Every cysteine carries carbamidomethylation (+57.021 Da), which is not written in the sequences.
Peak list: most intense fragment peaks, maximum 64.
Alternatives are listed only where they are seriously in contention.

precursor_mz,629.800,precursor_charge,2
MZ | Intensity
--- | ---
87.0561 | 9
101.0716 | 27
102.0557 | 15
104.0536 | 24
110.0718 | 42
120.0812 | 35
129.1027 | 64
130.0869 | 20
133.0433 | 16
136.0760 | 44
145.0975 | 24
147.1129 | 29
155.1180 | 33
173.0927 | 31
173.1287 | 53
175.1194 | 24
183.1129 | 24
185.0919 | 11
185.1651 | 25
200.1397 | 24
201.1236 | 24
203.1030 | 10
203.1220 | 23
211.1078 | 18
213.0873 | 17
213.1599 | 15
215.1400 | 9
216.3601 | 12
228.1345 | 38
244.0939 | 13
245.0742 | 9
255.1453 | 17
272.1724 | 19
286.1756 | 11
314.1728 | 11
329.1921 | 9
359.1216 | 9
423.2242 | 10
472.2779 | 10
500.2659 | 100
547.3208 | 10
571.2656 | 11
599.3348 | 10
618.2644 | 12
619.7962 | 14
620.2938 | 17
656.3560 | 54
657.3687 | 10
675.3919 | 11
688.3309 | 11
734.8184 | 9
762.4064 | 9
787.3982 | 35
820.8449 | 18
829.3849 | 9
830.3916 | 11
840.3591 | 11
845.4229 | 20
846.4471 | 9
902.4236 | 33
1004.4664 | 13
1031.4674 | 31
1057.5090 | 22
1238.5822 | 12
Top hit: LNEDMGVPMPR 0.99
PTMs: none
Molecular formula: C52H87N15O17S2
Matched intensity: 34%
Bond coverage: 8 of 10
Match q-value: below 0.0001
Order not shown by the fragments: L1-N2, P8-M9
Annotated peaks: y1+ +R 175.1194; y2+ +P 272.1724; y4+ +PM 500.2659; y5+ +V 599.3348; y6+ +G 656.3560; y7+ +M 787.3982; y8+ +D 902.4236; y9+ +E 1031.4674; b2+ +LN 228.1345; y2-NH3+ 255.1453; b2-NH3+ 211.1078; a2+ 200.1397; int NED 359.1216; Imm-N 87.0561; Imm-E 102.0557; Imm-M 104.0536
Apparently also in the isolation window: VMQCMPHCLICEGPR (3+, m/z 629.94): y3+ 329.1921; y5+ 618.2644; y8+ 1004.4664; y10+ 1238.5822

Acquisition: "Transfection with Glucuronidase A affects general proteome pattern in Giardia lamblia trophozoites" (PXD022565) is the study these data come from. The sample was prepared from Giardia duodenalis assemblage B. Enzyme used for proteolysis: trypsin. Precursors were fragmented using HCD; instrument: Q Exactive HF.